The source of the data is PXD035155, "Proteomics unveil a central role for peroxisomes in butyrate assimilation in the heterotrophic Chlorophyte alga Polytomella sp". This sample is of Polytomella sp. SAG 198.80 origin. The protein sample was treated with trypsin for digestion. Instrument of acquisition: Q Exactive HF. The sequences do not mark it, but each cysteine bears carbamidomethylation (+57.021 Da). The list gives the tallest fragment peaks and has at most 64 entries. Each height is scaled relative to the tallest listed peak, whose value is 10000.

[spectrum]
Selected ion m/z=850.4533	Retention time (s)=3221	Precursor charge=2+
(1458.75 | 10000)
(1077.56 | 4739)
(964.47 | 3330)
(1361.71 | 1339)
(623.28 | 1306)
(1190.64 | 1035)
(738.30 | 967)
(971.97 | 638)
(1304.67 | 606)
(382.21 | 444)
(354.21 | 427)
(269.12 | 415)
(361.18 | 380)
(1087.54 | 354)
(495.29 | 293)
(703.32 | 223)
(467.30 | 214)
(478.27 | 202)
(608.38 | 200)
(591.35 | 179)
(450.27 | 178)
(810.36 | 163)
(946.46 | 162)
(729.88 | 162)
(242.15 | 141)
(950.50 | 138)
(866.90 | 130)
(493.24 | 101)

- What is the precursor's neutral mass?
  M = (m/z − 1.00728) × 2 = 1698.892 Da.

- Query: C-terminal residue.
  The residue is arginine (R).

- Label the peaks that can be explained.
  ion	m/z
b2	242.15
int. PGN	269.12
y3	361.18
int. PGNI	382.21
b5-NH3	493.24
int. PGNIL	495.29
int. PGNILL	608.38
y5	623.28
y13++	729.88
y6	738.30
y8-H2O	946.46
y8	964.47
y9	1077.56
y10	1190.64
y12	1361.71
y13	1458.75

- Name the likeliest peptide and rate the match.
  LQPGNILLLDFDEGR
Assignment confidence: 99%
Alternatives: none

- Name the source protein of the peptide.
  Glutamine amidotransferase type-2 domain-containing protein (PPAR00522_LOCUS19650, A0A7S0VRE8, Polytomella parva), residues 481 to 495; it is shared, with other genes numbering 2.

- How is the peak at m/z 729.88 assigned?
  Assignment for m/z 729.88: y13++, i.e. the last 13 residues (PGNILLLDFDEGR), charge 2+.

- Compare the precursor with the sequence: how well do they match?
  The error is -1.2 ppm, given a calculated m/z of 850.4543.

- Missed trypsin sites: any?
  Count: 0.